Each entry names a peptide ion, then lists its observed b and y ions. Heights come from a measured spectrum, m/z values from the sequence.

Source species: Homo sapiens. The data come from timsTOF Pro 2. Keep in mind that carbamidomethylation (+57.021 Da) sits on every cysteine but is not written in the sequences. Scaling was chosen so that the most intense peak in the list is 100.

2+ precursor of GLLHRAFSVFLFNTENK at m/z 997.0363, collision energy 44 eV
[
577.36 : 94 [b5]
605.29 : 77 [y5]
648.39 : 46 [b6]
981.56 : 37 [b9]
1012.51 : 67 [y8]
1128.63 : 72 [b10]
1241.72 : 30 [b11]
1416.72 : 100 [y12]
]

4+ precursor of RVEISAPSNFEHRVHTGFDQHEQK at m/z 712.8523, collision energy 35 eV
[
275.17 : 79 [y2]
385.22 : 49 [b3]
498.30 : 75 [b4]
545.25 : 22 [y9++]
551.29 : 87 [b10++]
585.34 : 57 [b5]
656.37 : 73 [b6]
669.33 : 48 [y5]
874.42 : 57 [y14++]
880.45 : 100 [b15++]
947.95 : 82 [y15++]
954.50 : 50 [b9]
988.45 : 24 [y8]
1097.01 : 94 [y18++]
1226.55 : 33 [y10]
1230.61 : 18 [b11]
]

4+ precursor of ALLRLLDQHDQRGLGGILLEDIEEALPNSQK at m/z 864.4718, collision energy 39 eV
[
362.20 : 100 [y3]
476.25 : 45 [y4]
508.26 : 96 [y9++]
564.80 : 80 [y10++]
573.30 : 72 [y5]
588.33 : 64 [b10++]
652.36 : 45 [b11++]
686.38 : 36 [y6]
686.83 : 53 [y12++]
757.42 : 95 [y7]
795.51 : 73 [b7]
843.97 : 39 [b15++]
886.46 : 93 [y8]
923.57 : 54 [b8]
929.03 : 77 [b17++]
985.57 : 65 [b18++]
1015.51 : 89 [y9]
1042.11 : 98 [b19++]
1106.63 : 77 [b20++]
1128.59 : 45 [y10]
1164.15 : 90 [b21++]
1220.69 : 67 [b22++]
1243.62 : 56 [y11]
1372.66 : 9 [y12]
1385.25 : 70 [b25++]
1441.79 : 64 [b26++]
1444.74 : 39 [y26++]
1485.74 : 42 [y13]
]

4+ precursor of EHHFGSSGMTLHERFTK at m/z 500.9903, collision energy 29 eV
[
348.15 : 21 [b6++]
395.23 : 39 [y3]
404.17 : 76 [b3]
409.22 : 83 [y6++]
465.76 : 59 [y7++]
516.29 : 86 [y8++]
536.22 : 100 [b10++]
551.24 : 81 [b4]
551.33 : 45 [y4]
581.81 : 81 [y9++]
608.26 : 93 [b5]
610.32 : 86 [y10++]
653.83 : 99 [y11++]
661.29 : 63 [b12++]
680.37 : 61 [y5]
695.29 : 53 [b6]
697.35 : 60 [y12++]
725.86 : 53 [y13++]
817.43 : 54 [y6]
839.34 : 59 [b8]
930.52 : 43 [y7]
970.38 : 38 [b9]
1219.63 : 15 [y10]
]